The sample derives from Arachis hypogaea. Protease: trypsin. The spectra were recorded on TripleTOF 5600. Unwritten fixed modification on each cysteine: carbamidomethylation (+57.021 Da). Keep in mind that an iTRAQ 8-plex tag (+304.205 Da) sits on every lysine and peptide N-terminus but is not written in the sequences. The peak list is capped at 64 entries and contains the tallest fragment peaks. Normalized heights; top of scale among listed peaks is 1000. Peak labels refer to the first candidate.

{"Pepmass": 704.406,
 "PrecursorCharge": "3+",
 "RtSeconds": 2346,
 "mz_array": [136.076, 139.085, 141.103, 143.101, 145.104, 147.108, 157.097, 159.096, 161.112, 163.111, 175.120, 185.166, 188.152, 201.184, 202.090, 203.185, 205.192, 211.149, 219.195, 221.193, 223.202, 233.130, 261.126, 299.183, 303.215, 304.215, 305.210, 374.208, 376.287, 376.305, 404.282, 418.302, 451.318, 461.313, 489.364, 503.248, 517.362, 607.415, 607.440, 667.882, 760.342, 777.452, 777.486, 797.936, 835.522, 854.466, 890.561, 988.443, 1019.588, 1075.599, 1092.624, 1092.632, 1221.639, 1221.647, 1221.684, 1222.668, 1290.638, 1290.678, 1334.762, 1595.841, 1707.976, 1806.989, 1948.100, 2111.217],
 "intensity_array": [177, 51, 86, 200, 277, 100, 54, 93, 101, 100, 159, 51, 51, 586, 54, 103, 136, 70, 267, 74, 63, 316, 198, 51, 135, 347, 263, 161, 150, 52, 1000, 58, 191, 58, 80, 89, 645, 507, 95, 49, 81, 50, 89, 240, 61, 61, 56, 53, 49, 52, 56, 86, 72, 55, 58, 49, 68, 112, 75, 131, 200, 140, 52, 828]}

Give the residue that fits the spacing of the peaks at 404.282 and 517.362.
A residue mass of 113.084, that of leucine or isoleucine (L/I), matches the observed gap of 113.080.

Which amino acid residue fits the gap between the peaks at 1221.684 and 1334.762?
Gap 113.078: leucine or isoleucine (L/I), residue mass 113.084.

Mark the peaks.
y1 +R	175.12
y2 +K	607.42
y2^2+	304.22
y4 +LD	835.52
y6 +QE	1092.63
y7 +E	1221.68
y8 +L	1334.76
y8^2+	667.88
y10^2+ +PY	797.94
y11 +L	1707.98
y11^2+	854.47
b1 +V	404.28
b2 +L	517.36
b4 +PY	777.49
b5 +L	890.56
b6 +E	1019.59
y6-NH3	1075.60
a1	376.29
a2	489.36
int. PY-CO	233.13
int. PY	261.13
int. LPY	374.21
int. PYLE	503.25
imm. Y	136.08
cleaved tag	305.21

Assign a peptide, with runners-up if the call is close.
VLPYLEQELDKR - high